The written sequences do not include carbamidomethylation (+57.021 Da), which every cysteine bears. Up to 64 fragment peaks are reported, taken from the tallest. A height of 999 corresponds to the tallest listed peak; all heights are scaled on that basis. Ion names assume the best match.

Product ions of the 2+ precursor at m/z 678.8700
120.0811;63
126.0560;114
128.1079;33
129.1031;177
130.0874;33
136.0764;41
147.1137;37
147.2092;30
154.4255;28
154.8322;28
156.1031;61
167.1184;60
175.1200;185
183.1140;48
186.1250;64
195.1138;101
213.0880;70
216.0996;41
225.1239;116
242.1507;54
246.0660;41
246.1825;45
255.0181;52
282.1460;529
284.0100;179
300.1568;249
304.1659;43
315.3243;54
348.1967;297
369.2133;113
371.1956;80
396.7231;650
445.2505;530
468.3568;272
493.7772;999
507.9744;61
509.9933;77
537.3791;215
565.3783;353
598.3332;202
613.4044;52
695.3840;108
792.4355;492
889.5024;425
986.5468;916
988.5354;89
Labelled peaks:
175.1200,y1 +R
598.3332,y6
695.3840,y7 +P
348.1967,y7^2
792.4355,y8 +P
396.7231,y8^2
445.2505,y9^2 +P
986.5468,y10 +P
493.7772,y10^2
156.1031,b1 +(ac)-L
300.1568,b3 +SG
371.1956,b4 +A
225.1239,b2-H2O
282.1460,b3-H2O
128.1079,a1
167.1184,int PP-CO
195.1138,int PP
216.0996,int SGA
Top hit: (ac)-LSGAPPPPPSAPAR (very strong)
Mods: acetylation on the N-terminus; Chemical formula: C61H97N17O18; Calculated monoisotopic mass: 1355.7197 Da; Backbone bonds with an ion: 8 of 13; Protein's organism: Homo sapiens

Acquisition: This one is from Homo sapiens. Enzyme used for proteolysis: trypsin. The method of fragmentation was HCD.